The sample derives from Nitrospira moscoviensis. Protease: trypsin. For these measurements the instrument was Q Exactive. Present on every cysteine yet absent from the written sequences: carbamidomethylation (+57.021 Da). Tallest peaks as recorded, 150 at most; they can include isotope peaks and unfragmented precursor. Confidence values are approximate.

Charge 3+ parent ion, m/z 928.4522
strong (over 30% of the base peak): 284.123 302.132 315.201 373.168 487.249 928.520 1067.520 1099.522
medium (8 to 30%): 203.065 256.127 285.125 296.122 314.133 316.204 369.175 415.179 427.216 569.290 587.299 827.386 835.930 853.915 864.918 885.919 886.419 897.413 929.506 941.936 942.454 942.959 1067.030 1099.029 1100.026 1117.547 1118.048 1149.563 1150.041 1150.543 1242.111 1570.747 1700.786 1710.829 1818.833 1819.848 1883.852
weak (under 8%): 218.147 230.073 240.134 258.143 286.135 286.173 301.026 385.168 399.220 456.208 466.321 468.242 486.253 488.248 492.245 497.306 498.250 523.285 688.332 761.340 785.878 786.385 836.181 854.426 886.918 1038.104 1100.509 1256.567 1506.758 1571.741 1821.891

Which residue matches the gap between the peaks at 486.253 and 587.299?
The match is threonine (T): gap 101.046, residue mass 101.048.

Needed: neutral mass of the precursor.
2782.335 Da, the result of (m/z minus 1.00728) times 3.

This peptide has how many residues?
Peptide length = 27 residues.

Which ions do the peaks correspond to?
315.20 [y3] | 284.12 [b3-H2O] | 373.17 [b4] | 302.13 [b3] | 1099.52 [y21²⁺ iso1] | 487.25 [y5] | 1099.03 [y21²⁺] | 1100.03 [y21²⁺ iso2] | 314.13 [PSE internal] | 1067.03 [y21-CH4SO²⁺] | 1570.75 [y15] | 316.20 [y3 iso1] | 296.12 [PSE-H2O internal] | 569.29 [b6-H2O] | 827.39 [y8] | 886.42 [y17²⁺ iso1] | 427.22 [PSEI internal] | 415.18 [TPSE internal] | 942.96 [y18²⁺ iso1] | 203.07 [b2] | 853.92 [y17-CH4SO²⁺] | 587.30 [b6] | 285.13 [b3-H2O iso1] | 942.45 [y18²⁺] | 885.92 [y17²⁺] | 1506.76 [y15-CH4SO] | 258.14 [SVA internal] | 468.24 [b5-H2O] | 286.17 [ALT internal] | 1571.74 [y15 iso1] | 498.25 [PSEIA internal] | 886.92 [y17²⁺ iso2] | 492.25 [y9²⁺] | 399.22 [LTPS internal] | 785.88 [y15²⁺] | 286.14 [TPS internal] | 786.39 [y15²⁺ iso1] | 486.25 [b5] | 218.15 [y2] | 240.13 [SVA-H2O internal]

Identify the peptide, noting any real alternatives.
DSVALTPSEIAEGQALM[+15.9949]ARPQDGDPAK
Reliability: 99%

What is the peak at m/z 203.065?
The identity of the m/z 203.065 peak is b2: the first 2 residues (DS), charge 1+.

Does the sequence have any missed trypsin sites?
Missed cleavages: none.